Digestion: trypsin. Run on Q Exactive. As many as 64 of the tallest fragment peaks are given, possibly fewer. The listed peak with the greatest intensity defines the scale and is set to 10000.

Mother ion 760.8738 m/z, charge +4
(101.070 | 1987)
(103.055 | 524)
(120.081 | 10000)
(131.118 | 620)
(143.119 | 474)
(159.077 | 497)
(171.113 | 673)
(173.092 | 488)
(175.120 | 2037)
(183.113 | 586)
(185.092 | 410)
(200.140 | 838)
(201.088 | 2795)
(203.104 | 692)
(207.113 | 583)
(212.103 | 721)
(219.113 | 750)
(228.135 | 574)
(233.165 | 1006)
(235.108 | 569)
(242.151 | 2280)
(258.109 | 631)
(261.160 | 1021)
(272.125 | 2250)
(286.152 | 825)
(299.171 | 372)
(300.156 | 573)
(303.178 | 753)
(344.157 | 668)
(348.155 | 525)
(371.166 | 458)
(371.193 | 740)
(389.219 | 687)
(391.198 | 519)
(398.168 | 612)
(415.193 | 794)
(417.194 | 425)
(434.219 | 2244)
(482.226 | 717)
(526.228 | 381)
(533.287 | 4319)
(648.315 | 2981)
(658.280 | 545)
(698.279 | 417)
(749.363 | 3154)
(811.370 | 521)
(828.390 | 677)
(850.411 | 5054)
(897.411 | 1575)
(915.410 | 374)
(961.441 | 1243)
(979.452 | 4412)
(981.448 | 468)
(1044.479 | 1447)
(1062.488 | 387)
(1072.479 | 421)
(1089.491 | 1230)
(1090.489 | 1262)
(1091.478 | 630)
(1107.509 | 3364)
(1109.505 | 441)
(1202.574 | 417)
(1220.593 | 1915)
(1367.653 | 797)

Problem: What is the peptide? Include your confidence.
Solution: ASANAQDGISFIQVAEAFLQETTDVMQR (confidence 0.99)

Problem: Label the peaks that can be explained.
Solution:
Q immonium 101.070
F immonium 120.081
int(GI-CO) 143.119
b2 159.077
int(GI) 171.113
int(AE-CO) 173.092
y1 175.120
int(TT-H2O) 185.092
int(QV-CO) 200.140
int(AE) 201.088
int(TT) 203.104
int(SF-CO) 207.113
b3-H2O 212.103
int(AF) 219.113
int(QV) 228.135
int(FI-CO) 233.165
int(SF) 235.108
int(IQ) 242.151
int(QE) 258.109
int(FI) 261.160
int(AEA) 272.125
y2-NH3 286.152
int(QVA) 299.171
int(VAE) 300.156
y2 303.178
b4 344.157
int(EAF) 348.155
int(LQE) 371.193
int(FIQ) 389.219
b5-NH3 398.168
b5 415.193
y3-NH3 417.194
y3 434.219
b6-NH3 526.228
y4 533.287
y5 648.315
b7 658.280
b8-NH3 698.279
y6 749.363
b9 828.390
y7 850.411
b10-H2O 897.411
b10 915.410
y8-H2O 961.441
y8 979.452
b11-H2O 1044.479
b11 1062.488
y9-NH3 1090.489
y9 1107.509
y10 1220.593
y11 1367.653

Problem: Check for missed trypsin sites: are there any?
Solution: Missed cleavages: none.

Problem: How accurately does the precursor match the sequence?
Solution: With a calculated m/z of 760.8725, the error comes to +1.8 ppm.

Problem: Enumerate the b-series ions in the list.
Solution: b2, b4, b5, b7, b9, b10 and b11.